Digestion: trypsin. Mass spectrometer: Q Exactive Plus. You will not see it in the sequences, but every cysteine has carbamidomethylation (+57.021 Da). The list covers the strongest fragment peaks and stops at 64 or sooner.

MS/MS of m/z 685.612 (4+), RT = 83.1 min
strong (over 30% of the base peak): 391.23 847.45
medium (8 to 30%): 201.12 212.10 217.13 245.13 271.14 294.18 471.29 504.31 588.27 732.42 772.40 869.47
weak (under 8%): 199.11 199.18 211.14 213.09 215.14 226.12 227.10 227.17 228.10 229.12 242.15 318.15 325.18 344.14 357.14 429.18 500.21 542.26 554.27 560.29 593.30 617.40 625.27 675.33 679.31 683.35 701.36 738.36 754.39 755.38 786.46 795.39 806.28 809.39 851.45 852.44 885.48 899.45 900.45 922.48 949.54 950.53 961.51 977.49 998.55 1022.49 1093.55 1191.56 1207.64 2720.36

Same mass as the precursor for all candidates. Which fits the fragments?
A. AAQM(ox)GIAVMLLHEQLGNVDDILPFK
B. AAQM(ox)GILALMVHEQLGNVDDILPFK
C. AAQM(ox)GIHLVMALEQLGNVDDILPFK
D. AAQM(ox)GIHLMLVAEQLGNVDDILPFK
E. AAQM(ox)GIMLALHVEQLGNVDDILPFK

B, which is AAQM(ox)GILALMVHEQLGNVDDILPFK.

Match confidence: near certain
Ion assignments: 199.18 = int IL-28, 201.12 = int DI-28, 211.14 = int LP, 217.13 = int PF-28, 227.17 = int IL, 229.12 = int DI, 242.15 = int QL, 245.13 = int PF, 271.14 = b3, 294.18 = y2, 318.15 = int M(ox)GI, 344.14 = int DDI, 391.23 = y3, 504.31 = y4, 588.27 = b6, 617.40 = y5, 683.35 = b7-18, 701.36 = b7, 732.42 = y6, 754.39 = b8-18, 755.38 = b14^2+, 772.40 = b8, 847.45 = y7, 885.48 = b9